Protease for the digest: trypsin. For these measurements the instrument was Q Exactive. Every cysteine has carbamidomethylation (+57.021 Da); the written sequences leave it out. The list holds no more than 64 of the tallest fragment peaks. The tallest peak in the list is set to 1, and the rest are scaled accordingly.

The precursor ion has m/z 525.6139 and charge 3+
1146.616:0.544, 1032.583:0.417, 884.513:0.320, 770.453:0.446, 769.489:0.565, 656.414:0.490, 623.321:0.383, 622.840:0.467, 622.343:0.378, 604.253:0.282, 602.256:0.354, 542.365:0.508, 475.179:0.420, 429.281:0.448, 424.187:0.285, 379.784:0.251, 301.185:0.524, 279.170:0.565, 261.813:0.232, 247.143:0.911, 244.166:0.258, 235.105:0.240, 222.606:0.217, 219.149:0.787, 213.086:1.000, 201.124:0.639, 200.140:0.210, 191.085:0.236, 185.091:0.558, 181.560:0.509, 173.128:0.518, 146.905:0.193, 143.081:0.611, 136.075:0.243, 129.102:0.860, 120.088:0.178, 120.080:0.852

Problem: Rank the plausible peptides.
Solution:
1. ISMPDFDLNLKGPK | 99%

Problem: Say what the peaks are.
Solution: y2 (244.166), y3 (301.185), y4 (429.281), y5 (542.365), y6 (656.414), y7 (769.489), y8 (884.513), y10 (1146.616), y11^2 (622.343), b2 (201.124), y1-18 (129.102), a2 (173.128), internal PDFD (475.179), immonium F (120.080), y11^2+i (622.840)

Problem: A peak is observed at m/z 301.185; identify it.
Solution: m/z 301.185: y3, the last 3 residues (GPK), charge 1+.

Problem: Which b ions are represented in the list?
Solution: b2.

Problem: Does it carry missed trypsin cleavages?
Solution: 1, C-terminal to K11.